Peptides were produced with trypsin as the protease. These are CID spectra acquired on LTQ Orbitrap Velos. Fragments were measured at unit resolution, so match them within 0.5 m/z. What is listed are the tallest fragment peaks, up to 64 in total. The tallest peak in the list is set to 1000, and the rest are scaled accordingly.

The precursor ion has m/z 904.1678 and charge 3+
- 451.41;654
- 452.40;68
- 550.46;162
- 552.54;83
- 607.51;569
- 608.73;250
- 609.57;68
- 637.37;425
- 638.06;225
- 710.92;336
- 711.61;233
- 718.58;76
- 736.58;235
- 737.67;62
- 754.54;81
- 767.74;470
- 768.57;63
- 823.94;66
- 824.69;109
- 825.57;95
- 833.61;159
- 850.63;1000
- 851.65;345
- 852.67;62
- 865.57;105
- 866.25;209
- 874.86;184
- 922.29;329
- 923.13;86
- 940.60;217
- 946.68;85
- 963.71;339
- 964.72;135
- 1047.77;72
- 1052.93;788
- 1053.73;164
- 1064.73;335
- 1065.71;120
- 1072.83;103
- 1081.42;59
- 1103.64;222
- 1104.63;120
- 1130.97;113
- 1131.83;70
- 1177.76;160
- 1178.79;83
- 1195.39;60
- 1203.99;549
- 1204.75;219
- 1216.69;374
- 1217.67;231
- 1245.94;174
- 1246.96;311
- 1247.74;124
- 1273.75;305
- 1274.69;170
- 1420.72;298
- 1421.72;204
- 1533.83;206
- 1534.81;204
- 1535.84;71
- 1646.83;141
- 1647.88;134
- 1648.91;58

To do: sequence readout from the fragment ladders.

With a charge of 3+, the precursor at m/z 904.1678 amounts to 2709.482 Da as a neutral molecule.

Start at 19.018 (water plus a proton) and follow the y series from the C-terminus:
y1 451.41: +432.39 = K(+304.21)
y2 550.46: +99.05 = V
y3 607.51: +57.05 = G
y4 736.58: +129.07 = E
y5 850.63: +114.05 = N
y6 963.71: +113.08 = L/I
y7 1064.73: +101.02 = T
y8 1177.76: +113.03 = L/I
Step from the final y ion to the whole peptide (MH+): 1532.73 = an unresolved gap

Series: b; read from: N-terminus; start: a proton (1.007):
b(n) 754.54: +753.53 = an unresolved gap
b(n) 940.60: +186.06 = a gap that may be W, or A + D, or E + G, or S + V (this step gives no order)
b(n) 1103.64: +163.04 = Y
b(n) 1216.69: +113.05 = L/I
b(n) 1273.75: +57.06 = G
b(n) 1420.72: +146.97 = F
b(n) 1533.83: +113.11 = L/I
b(n) 1646.83: +113.00 = L/I

Combined: [753.53][186.06]YLGFLLTLNEGVK[+304.2054]. These steps give only the mass of each gap. Each L may be isoleucine.

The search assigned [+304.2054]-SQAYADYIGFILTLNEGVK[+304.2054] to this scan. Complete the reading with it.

[+304.2054]-SQAY weighs 753.396, for the gap of 753.53.
AD weighs 186.064, for the gap of 186.06.
Total: 2709.484 Da calculated, 2709.482 Da from the precursor.

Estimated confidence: confident, 99%
Peak identities: 850.63 is y5; 1052.93 is b16²⁺; 451.41 is y1; 607.51 is y3; 767.74 is b11²⁺; 637.37 is b9²⁺; 1216.69 is b8; 851.65 is y5 isotope; 963.71 is y6; 710.92 is b10²⁺; 1064.73 is y7; 922.29 is b14-H2O²⁺; 1273.75 is b9; 1420.72 is b10; 736.58 is y4; 1217.67 is b8 isotope; 1103.64 is b7; 940.60 is b6; 1533.83 is b11; 1421.72 is b10 isotope; 1534.81 is b11 isotope; 874.86 is b13²⁺; 1274.69 is b9 isotope; 550.46 is y2; 1177.76 is y8; 833.61 is y5-NH3; 1646.83 is b12; 964.72 is y6 isotope; 1647.88 is b12 isotope; 1065.71 is y7 isotope; 1104.63 is b7 isotope; 1130.97 is b18²⁺; 865.57 is b13-H2O²⁺; 946.68 is y6-NH3; 1178.79 is y8 isotope; 552.54 is b7²⁺; 754.54 is b4; 718.58 is y4-H2O; 1047.77 is y7-NH3; 452.40 is y1 isotope; 823.94 is b12²⁺; 737.67 is y4 isotope; 1081.42 is b17²⁺